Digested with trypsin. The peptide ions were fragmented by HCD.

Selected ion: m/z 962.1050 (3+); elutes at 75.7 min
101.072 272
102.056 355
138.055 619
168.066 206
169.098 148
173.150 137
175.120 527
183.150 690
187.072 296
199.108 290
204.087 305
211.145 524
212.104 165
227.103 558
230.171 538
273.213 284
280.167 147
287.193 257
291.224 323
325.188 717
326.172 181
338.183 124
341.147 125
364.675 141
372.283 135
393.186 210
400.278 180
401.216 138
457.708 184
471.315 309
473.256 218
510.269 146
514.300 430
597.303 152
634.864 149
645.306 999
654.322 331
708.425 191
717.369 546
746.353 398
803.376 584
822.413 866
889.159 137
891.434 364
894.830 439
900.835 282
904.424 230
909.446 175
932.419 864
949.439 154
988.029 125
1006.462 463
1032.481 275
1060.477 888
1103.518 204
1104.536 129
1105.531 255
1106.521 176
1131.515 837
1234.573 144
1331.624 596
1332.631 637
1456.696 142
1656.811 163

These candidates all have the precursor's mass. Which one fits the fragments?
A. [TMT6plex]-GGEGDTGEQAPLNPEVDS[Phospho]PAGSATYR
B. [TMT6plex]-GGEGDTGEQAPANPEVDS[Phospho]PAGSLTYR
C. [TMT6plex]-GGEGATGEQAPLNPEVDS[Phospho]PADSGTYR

Best fit: A

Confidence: 0.99
Ions assigned: 101.072 = imm. Q | 102.056 = imm. E | 169.098 = internal AP | 175.120 = y1 | 183.150 = internal PL-CO | 187.072 = internal GE | 199.108 = internal PE-CO | 211.145 = internal PL | 212.104 = internal NP | 227.103 = internal PE | 230.171 = intact tag | 287.193 = b1 | 325.188 = internal PLN | 326.172 = internal PEV | 338.183 = y2 | 341.147 = internal NPE | 473.256 = b3 | 510.269 = y4 | 597.303 = y5 | 645.306 = b5 | 654.322 = y6 | 746.353 = b6 | 803.376 = b7 | 822.413 = y8 | 891.434 = y9-H3PO4 | 904.424 = a8 | 932.419 = b8 | 1006.462 = y10-H3PO4 | 1032.481 = a9 | 1060.477 = b9 | 1103.518 = a10 | 1105.531 = y11-H3PO4 | 1131.515 = b10 | 1234.573 = y12-H3PO4 | 1331.624 = y13-H3PO4 | 1332.631 = y13-H3PO4+i